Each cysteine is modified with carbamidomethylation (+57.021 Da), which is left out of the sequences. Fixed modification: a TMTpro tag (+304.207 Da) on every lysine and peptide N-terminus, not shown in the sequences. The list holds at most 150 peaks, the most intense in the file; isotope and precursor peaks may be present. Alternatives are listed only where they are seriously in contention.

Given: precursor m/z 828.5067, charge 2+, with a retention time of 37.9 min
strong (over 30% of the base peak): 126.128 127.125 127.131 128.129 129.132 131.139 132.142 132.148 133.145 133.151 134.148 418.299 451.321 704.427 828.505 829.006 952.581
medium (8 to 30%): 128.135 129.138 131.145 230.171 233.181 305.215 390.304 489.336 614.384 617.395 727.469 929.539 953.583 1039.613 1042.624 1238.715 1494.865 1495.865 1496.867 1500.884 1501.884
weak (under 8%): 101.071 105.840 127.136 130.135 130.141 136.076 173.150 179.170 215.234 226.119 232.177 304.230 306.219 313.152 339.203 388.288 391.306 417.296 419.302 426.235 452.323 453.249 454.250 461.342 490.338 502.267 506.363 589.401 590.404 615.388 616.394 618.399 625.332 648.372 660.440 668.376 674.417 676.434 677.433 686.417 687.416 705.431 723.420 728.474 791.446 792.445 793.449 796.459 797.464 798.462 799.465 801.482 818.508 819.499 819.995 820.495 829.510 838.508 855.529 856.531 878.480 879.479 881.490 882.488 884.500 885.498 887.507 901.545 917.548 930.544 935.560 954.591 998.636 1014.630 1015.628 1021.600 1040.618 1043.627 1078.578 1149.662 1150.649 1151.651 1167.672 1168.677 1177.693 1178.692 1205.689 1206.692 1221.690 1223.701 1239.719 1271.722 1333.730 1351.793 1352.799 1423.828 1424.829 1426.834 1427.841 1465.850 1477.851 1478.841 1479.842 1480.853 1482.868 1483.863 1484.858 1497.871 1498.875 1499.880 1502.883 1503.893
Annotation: [(451.321, "y1"), (614.384, "y2"), (727.469, "y3"), (855.529, "y4"), (952.581, "y5"), (1039.613, "y6"), (1167.672, "y7"), (1238.715, "y8"), (418.299, "b1"), (489.336, "b2"), (617.395, "b3"), (704.427, "b4"), (801.482, "b5"), (929.539, "b6"), (1042.624, "b7"), (1205.689, "b8"), (838.508, "y4-NH3"), (935.560, "y5-NH3"), (1021.600, "y6-H2O"), (1149.662, "y7-H2O"), (1150.649, "y7-NH3"), (1221.690, "y8-NH3"), (686.417, "b4-H2O"), (390.304, "a1"), (461.342, "a2"), (589.401, "a3"), (676.434, "a4"), (901.545, "a6"), (1014.630, "a7"), (1177.693, "a8"), (819.499, "p-H2O(2+)"), (819.995, "p-NH3(2+)"), (828.505, "p(2+)"), (226.119, "internal-PQ"), (313.152, "internal-QSP"), (339.203, "internal-PQL"), (426.235, "internal-SPQL"), (502.267, "internal-PQLY"), (101.071, "imm(Q)"), (136.076, "imm(Y)"), (305.215, "intact tag"), (126.128, "tag reporter"), (127.125, "tag reporter"), (127.131, "tag reporter"), (127.136, "tag reporter"), (128.129, "tag reporter"), (128.135, "tag reporter"), (129.132, "tag reporter"), (129.138, "tag reporter"), (130.135, "tag reporter"), (130.141, "tag reporter"), (131.139, "tag reporter"), (131.145, "tag reporter"), (132.142, "tag reporter"), (132.148, "tag reporter"), (133.145, "tag reporter"), (133.151, "tag reporter"), (134.148, "tag reporter"), (306.219, "intact tag isotope"), (391.306, "a1 isotope"), (419.302, "b1 isotope"), (452.323, "y1 isotope"), (490.338, "b2 isotope"), (590.404, "a3 isotope"), (615.388, "y2 isotope"), (616.394, "y2 2nd isotope"), (618.399, "b3 isotope"), (677.433, "a4 isotope"), (687.416, "b4-H2O isotope"), (705.431, "b4 isotope"), (728.474, "y3 isotope"), (820.495, "p-NH3(2+) isotope"), (829.006, "p(2+) isotope"), (829.510, "p(2+) 2nd isotope"), (856.531, "y4 isotope"), (930.544, "b6 isotope"), (953.583, "y5 isotope"), (954.591, "y5 2nd isotope"), (1015.628, "a7 isotope"), (1040.618, "y6 isotope"), (1043.627, "b7 isotope"), (1151.651, "y7-NH3 isotope"), (1168.677, "y7 isotope"), (1178.692, "a8 isotope"), (1206.692, "b8 isotope"), (1239.719, "y8 isotope")]
Proposed peptide: LAQSPQLYK, 99%
PTMs: only the fixed ones; Calculated mass: 1654.9903 Da; Mass error: +5.1 ppm; Share of listed intensity explained: 85%; Bonds covered: 8 of 8; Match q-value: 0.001; Species: Homo sapiens; Observed mass: 1654.999 Da; Order not shown by the fragments: none

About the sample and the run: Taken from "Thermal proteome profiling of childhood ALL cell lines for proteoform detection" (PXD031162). The specimen is from Homo sapiens. Sample conditions: material: cells; health: childhood B cell precursor acute lymphoblastic leukemia; extract: soluble protein after heat treatment; fraction: 57. Proteolysis: trypsin. The spectra come from Q Exactive HF, and fragmentation was by HCD.